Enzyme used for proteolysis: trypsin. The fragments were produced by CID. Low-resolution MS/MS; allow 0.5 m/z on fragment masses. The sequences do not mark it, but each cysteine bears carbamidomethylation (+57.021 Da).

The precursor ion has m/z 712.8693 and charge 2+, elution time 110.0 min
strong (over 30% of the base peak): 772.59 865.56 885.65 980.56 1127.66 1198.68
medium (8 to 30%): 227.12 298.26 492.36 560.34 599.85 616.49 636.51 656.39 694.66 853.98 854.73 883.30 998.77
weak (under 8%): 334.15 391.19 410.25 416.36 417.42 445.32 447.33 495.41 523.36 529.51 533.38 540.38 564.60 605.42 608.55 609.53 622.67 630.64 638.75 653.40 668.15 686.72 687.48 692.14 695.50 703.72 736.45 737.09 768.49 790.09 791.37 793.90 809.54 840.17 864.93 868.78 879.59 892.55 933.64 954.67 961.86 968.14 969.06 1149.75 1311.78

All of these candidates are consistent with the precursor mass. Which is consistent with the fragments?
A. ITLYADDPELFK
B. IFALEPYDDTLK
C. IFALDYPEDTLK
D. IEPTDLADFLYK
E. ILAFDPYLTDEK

It's E: ILAFDPYLTDEK. In terms of matched b and y ions, the counts are 3 for A, 4 for B, 7 for C, 3 for D and 18 for E.

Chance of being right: 99%
Matched peaks: 227.12 is b2, 298.26 is b3, 391.19 is y3, 417.42 is a4, 445.32 is b4, 492.36 is y4, 560.34 is b5, 599.85 is y10^2, 605.42 is y5, 656.39 is y11^2, 768.49 is y6, 865.56 is y7, 933.64 is b8, 980.56 is y8, 1127.66 is y9, 1149.75 is b10, 1198.68 is y10, 1311.78 is y11